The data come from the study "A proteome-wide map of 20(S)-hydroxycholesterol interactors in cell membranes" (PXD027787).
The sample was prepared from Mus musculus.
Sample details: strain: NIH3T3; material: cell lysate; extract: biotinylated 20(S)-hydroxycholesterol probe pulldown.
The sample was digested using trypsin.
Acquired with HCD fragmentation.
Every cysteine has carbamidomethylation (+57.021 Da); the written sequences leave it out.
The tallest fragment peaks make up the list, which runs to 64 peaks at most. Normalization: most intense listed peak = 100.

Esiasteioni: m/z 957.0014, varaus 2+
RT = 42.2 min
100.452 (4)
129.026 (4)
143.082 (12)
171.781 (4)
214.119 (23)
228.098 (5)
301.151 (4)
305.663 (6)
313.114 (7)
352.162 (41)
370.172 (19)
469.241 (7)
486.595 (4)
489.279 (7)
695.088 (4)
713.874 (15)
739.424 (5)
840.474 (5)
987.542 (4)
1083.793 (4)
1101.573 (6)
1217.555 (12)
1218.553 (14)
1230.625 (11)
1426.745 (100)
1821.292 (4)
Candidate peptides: {"(+43.01)-VASSVPVENFTIHGGLSR": "85%", "something else": "15%"}
PTMs: carbamylation on the N-terminus; Explained intensity: 66%; Bond coverage: 10 of 17; From protein: 2-oxoglutarate dehydrogenase complex component E1 (Ogdh, Q60597); Protein positions: 620-637; Organism: Mus musculus; Neutral mass: 1911.988 Da
Peak assignments:
  489.279 y(5)
  739.424 y(7)
  840.474 y(8)
  987.542 y(9)
  1101.573 y(10)
  1230.625 y(11)
  1426.745 y(13)
  713.874 y(13)^2
  143.082 b(1)
  214.119 b(2)
  301.151 b(3)
  370.172 b(4)-H2O
  469.241 b(5)-H2O